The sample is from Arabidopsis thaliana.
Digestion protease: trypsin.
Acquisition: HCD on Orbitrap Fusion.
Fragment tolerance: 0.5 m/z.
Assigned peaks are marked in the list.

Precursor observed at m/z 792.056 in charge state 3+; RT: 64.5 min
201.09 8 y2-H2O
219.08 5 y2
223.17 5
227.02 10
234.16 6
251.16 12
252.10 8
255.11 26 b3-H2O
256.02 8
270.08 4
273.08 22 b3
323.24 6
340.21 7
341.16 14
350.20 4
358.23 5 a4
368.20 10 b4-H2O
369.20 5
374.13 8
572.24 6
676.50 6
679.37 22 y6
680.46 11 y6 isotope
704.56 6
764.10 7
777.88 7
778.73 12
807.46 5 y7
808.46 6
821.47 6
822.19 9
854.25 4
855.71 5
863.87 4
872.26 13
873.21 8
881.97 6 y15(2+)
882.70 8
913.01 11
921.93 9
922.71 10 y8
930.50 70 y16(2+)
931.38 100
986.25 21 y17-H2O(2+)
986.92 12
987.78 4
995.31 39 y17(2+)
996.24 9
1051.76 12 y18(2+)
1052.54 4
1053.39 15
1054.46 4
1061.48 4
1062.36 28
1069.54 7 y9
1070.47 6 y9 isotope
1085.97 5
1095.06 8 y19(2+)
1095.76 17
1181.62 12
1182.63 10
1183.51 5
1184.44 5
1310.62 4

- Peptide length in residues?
  21 amino acid residues.

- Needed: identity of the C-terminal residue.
  V, that is, valine.

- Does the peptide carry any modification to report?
  None to report.

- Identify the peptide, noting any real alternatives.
  ANSIEPPRLPDDFDKPEFSTV (0.99)

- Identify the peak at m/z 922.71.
  m/z 922.71 corresponds to y8, i.e. the last 8 residues (DKPEFSTV), charge 1+.

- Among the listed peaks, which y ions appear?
  y2, y6, y7, y8, y9, y15, y16, y17, y18 and y19.